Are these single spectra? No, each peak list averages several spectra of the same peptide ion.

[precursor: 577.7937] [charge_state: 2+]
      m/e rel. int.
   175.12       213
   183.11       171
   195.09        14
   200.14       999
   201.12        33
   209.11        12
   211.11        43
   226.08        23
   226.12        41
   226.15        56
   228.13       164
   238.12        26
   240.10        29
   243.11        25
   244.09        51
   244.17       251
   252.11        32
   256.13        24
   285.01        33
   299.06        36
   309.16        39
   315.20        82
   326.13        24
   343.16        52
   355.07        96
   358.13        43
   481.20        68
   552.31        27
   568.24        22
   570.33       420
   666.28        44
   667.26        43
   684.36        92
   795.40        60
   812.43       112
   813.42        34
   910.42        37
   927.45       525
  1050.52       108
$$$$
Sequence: NIDQNPGTAPK, firm
Mods: none
Chemical formula: C48H79N15O18
Theoretical neutral mass: 1153.5728 Da
Explained intensity: 73%
Protein match: Thioredoxin 1 (trxA, P0AA25)
Protein positions: 60-70
Species: Escherichia coli
Fragment matches: {"200.14": "a2", "927.45": "y9", "570.33": "y6", "244.17": "y2", "228.13": "b2", "812.43": "y8", "315.20": "y3", "795.40": "y8-NH3", "226.15": "y2-H2O", "343.16": "b3", "244.09": "internal DQ", "211.11": "b2-NH3", "358.13": "internal DQN", "910.42": "y9-NH3", "813.42": "y8+i", "552.31": "y6-H2O", "238.12": "internal PGT-H2O", "243.11": "internal QN", "326.13": "b3-NH3", "256.13": "internal PGT", "568.24": "b5-NH3"}

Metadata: The sample under study is from Escherichia coli. Dissociation method: HCD.